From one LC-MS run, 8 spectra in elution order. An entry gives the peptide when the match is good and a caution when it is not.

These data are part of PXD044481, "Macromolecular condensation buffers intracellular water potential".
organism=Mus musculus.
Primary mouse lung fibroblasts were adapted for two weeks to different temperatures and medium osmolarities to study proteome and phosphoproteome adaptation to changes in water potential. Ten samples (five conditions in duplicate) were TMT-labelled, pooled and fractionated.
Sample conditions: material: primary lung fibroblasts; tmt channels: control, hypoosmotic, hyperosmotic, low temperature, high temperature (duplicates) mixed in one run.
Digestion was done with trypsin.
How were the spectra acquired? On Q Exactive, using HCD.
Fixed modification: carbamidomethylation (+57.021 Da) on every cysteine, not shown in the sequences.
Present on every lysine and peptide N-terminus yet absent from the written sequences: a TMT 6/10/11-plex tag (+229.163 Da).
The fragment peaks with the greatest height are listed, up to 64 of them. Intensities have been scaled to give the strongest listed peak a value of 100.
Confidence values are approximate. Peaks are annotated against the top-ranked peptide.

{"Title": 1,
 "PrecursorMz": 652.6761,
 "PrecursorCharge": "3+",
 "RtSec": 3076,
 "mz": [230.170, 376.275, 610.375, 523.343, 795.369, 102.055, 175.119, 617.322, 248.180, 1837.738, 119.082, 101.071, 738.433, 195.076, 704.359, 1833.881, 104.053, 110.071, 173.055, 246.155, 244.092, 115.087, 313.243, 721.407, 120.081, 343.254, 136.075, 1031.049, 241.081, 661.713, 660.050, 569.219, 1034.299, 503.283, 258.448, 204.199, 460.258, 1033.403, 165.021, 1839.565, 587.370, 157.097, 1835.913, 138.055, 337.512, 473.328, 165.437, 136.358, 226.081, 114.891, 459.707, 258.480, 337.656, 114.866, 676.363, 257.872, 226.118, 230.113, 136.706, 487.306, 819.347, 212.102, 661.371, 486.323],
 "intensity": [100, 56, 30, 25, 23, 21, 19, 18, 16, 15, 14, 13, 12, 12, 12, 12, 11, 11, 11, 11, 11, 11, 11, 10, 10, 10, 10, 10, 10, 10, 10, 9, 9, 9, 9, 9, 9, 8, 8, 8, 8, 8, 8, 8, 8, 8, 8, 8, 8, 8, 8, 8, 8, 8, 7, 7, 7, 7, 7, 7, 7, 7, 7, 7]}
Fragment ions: -
Assignment: no peptide assigned

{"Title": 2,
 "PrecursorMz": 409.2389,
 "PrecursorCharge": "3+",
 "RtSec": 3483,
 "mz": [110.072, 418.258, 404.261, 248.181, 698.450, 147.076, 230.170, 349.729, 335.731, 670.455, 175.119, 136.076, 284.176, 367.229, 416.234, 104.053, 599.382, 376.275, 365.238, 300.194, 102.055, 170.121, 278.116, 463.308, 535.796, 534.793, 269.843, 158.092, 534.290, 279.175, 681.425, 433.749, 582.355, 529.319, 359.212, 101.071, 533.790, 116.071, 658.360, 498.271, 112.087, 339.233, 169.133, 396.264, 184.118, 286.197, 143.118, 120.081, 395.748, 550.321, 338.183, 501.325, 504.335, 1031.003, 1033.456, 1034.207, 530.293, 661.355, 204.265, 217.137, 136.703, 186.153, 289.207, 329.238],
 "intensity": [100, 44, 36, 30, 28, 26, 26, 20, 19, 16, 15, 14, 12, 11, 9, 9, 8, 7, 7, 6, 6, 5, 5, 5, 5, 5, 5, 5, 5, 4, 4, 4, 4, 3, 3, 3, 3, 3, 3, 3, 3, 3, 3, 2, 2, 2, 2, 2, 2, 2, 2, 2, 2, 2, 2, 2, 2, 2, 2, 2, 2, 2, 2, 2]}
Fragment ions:
mz,ion
147.08,y1 +Q
278.12,y2 +M
599.38,b4
300.19,b4++
698.45,b5 +V
349.73,b5++
418.26,b6++ +H
582.36,b4-NH3
681.43,b5-NH3
670.46,a5
101.07,imm Q
104.05,imm M
110.07,imm H
112.09,imm R-NH3
230.17,whole tag
Assignment: RAAAVHLMQ 65%

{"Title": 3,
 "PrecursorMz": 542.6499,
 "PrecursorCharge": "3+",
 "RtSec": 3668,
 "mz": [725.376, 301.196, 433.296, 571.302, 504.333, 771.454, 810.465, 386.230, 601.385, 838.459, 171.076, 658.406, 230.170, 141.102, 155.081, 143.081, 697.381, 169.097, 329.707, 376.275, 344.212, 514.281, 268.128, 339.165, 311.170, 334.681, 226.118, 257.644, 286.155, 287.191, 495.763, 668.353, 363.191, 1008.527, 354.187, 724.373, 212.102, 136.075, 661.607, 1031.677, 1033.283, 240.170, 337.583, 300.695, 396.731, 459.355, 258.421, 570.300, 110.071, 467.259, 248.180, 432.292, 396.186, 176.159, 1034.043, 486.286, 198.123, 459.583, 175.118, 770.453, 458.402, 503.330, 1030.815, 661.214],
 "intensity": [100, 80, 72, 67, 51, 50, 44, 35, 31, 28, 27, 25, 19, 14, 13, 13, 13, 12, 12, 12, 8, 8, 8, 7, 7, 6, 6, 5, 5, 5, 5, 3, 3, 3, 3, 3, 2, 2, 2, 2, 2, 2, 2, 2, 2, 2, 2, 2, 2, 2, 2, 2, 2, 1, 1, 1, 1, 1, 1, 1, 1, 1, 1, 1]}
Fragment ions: -
Assignment: no peptide assigned

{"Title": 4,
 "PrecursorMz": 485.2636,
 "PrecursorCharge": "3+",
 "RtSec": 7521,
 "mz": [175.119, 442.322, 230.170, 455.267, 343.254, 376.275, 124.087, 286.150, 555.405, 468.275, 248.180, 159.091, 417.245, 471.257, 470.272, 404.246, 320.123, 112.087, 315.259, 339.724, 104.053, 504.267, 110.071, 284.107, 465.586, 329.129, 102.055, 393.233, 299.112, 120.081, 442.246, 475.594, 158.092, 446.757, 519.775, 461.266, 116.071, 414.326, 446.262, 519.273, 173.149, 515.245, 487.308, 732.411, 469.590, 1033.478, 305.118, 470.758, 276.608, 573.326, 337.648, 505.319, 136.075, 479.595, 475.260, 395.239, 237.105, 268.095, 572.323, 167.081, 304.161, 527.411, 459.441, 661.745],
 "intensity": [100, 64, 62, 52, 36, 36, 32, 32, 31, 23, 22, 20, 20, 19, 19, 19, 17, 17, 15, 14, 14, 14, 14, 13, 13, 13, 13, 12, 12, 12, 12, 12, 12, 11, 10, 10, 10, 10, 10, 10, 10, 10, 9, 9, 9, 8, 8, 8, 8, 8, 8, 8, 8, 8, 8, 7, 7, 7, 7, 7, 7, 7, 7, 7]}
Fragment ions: -
Assignment: no reliable match

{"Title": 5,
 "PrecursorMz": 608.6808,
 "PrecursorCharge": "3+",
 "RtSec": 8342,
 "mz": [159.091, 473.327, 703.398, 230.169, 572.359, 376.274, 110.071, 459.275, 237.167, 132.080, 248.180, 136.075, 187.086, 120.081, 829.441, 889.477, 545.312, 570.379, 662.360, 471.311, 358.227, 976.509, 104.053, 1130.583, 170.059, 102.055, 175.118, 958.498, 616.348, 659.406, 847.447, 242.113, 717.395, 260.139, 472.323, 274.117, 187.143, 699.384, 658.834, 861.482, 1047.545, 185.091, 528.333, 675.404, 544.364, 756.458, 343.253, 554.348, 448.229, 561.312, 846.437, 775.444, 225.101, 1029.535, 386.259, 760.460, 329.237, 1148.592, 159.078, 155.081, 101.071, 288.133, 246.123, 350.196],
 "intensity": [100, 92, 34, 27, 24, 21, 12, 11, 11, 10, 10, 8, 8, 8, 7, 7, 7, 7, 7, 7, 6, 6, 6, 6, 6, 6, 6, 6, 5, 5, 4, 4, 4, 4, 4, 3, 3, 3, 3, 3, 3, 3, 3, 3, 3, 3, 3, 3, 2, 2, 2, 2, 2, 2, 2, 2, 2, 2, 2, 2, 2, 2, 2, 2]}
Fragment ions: -
Assignment: not identified
Some peaks fit a peptide that may have been co-isolated: VTDATETTITISWR (3+, m/z 608.33): y1 175.12, y3 448.23, b3 545.31, y4 561.31, b4 616.35, y5 662.36, b5 717.40, y6 775.44, b6 846.44

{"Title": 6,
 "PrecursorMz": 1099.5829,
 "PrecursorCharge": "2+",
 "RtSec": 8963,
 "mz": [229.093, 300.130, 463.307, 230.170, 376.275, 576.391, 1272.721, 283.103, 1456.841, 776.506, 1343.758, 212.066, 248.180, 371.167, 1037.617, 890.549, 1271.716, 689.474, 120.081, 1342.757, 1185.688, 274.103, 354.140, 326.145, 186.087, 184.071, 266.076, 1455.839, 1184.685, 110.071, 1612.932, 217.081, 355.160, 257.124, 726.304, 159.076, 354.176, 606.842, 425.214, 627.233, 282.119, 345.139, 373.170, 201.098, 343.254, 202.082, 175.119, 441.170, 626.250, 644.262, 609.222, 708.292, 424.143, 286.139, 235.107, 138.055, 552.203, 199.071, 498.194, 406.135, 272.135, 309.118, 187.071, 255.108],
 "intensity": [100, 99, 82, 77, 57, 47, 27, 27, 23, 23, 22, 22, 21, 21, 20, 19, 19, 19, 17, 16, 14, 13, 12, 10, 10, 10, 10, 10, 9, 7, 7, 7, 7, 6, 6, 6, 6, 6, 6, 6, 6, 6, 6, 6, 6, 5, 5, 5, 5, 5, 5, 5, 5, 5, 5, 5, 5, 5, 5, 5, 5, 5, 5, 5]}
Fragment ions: -
Assignment: unknown

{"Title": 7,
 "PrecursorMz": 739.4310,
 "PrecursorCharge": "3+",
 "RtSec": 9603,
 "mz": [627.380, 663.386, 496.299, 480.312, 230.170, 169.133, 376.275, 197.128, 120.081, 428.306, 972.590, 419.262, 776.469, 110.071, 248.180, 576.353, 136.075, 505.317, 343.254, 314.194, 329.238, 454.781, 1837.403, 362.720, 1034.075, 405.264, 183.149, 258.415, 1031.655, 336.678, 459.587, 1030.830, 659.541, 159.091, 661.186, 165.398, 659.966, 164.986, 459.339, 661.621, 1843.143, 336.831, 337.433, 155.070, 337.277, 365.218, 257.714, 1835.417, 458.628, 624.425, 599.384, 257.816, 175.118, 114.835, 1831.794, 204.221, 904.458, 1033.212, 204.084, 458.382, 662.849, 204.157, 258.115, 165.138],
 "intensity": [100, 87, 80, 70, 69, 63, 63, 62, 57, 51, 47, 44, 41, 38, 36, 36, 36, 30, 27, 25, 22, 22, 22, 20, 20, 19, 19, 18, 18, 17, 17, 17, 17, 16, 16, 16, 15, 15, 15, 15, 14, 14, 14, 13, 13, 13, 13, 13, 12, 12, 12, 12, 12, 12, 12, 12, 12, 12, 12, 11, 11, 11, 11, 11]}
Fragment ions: -
Assignment: unidentified

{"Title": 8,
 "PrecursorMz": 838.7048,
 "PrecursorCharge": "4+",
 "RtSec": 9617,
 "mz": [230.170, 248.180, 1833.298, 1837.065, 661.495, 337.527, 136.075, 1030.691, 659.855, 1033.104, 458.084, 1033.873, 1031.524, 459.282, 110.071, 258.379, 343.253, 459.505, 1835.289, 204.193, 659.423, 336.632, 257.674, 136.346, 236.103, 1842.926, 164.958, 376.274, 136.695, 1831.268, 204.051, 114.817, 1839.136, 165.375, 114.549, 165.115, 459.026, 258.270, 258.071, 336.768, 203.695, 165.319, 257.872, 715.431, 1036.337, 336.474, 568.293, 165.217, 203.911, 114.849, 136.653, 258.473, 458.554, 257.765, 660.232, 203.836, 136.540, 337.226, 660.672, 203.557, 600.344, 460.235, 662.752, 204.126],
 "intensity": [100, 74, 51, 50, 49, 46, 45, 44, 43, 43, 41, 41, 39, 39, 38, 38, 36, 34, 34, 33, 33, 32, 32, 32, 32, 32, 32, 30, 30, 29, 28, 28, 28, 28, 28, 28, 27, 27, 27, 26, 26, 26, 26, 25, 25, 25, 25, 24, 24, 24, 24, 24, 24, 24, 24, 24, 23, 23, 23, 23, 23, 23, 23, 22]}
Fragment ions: -
Assignment: no peptide assigned